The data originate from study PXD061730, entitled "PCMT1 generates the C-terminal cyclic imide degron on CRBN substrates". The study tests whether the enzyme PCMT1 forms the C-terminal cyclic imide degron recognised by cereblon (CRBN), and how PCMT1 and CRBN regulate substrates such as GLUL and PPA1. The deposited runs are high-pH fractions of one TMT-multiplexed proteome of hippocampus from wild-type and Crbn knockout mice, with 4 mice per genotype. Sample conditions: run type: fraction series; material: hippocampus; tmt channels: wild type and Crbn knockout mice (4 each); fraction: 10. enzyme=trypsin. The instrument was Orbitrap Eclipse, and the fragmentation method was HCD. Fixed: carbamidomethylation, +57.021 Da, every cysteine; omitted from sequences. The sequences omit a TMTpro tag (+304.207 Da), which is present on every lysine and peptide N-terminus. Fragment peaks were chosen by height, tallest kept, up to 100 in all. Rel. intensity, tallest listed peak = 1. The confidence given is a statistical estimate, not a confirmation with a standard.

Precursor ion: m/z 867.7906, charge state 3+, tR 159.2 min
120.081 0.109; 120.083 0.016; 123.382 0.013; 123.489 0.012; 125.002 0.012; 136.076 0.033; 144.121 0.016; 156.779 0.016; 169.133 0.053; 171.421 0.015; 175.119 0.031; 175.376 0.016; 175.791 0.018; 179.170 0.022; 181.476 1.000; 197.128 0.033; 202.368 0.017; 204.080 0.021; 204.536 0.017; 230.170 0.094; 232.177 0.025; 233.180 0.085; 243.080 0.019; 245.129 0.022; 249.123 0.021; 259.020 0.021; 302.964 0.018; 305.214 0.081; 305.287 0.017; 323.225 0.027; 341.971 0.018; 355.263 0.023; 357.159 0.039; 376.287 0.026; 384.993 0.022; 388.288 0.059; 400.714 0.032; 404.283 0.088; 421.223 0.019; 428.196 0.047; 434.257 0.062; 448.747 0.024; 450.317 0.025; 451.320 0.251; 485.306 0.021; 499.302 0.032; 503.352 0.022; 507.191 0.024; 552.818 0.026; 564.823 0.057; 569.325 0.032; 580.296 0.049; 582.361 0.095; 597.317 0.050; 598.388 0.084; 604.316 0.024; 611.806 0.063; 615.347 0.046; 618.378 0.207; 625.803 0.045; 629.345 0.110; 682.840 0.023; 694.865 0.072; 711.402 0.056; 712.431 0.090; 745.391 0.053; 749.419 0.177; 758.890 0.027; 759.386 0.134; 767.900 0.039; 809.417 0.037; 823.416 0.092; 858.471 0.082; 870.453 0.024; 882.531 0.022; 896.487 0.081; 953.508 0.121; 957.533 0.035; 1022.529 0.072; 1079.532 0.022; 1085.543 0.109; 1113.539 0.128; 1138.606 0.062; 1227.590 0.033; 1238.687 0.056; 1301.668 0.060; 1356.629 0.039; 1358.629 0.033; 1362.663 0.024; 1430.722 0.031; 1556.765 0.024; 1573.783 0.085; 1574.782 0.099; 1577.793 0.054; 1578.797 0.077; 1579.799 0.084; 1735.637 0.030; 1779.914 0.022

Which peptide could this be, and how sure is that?
- VVDMFGCHLPVCAVNFK - 99%

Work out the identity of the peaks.
immonium F at 120.081 | intact tag at 305.214 | internal PVC at 357.159 | a1 at 376.287 | b1 at 404.283 | internal PVCA at 428.196 | y1 at 451.320 | b2 at 503.352 | y2 at 598.388 | b3 at 618.378 | b8++ at 625.803 | y3 at 712.431 | b4 at 749.419 | y5 at 882.531 | b5 at 896.487 | b6 at 953.508 | a7 at 1085.543 | b7 at 1113.539 | y8 at 1238.687

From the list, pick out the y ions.
y1, y2, y3, y5 and y8.

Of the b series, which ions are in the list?
b1, b2, b3, b4, b5, b6, b7 and b8.

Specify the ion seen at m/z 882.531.
Ion: y5. m/z: 882.531. Corresponds to the last 5 residues (AVNFK), charge 1+.

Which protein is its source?
Chitobiosyldiphosphodolichol beta-mannosyltransferase (Alg1, Q921Q3, Mus musculus), residues 379 to 395.